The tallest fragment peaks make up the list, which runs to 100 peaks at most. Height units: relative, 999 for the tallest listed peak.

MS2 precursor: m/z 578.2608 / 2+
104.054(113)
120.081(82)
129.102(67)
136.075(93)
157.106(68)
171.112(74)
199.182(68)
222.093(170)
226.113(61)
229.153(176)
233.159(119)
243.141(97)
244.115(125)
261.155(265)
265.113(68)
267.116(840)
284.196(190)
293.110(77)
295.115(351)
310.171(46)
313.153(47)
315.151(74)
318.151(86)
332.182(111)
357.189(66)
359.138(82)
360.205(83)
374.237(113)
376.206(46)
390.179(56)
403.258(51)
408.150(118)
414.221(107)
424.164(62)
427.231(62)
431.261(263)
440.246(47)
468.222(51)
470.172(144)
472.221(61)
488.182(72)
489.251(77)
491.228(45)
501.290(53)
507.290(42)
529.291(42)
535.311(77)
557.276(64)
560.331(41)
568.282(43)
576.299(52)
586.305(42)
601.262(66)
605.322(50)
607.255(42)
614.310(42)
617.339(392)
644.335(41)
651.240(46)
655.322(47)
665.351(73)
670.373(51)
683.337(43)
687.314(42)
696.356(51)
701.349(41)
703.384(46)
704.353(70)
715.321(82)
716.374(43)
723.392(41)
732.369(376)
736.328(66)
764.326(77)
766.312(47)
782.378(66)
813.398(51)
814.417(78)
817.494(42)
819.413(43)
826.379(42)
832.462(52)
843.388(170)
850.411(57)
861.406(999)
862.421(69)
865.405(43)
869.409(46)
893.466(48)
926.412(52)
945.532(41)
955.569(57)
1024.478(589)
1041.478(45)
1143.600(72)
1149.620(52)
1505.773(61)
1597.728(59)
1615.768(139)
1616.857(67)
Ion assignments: [(261.155, "y2+"), (374.237, "y3+"), (431.261, "y4+"), (617.339, "y5+"), (732.369, "y6+"), (861.406, "y7+"), (1024.478, "y8+"), (295.115, "b2+"), (129.102, "y1-H2O+"), (843.388, "y7-H2O+"), (267.116, "a2+"), (171.112, "int GL"), (357.189, "int WGL"), (472.221, "int DWGL"), (104.054, "immonium M"), (136.075, "immonium Y")]
Candidate sequences:
1) MYEDWGLNK: 99%
PTMs: none | Chemical formula: C52H74N12O16S | Calculated monoisotopic mass: 1154.5066 Da | Error: +0.3 ppm | Intensity explained: 46% | Bond coverage: 7 of 8 | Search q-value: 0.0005 | Precursor neutral mass: 1154.507 Da

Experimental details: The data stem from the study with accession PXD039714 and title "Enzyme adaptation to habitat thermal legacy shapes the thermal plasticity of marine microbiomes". The sample: organism: marine sediment microbial community; material: marine sediment proteome. Enzyme: trypsin. Instrument = TripleTOF 5600.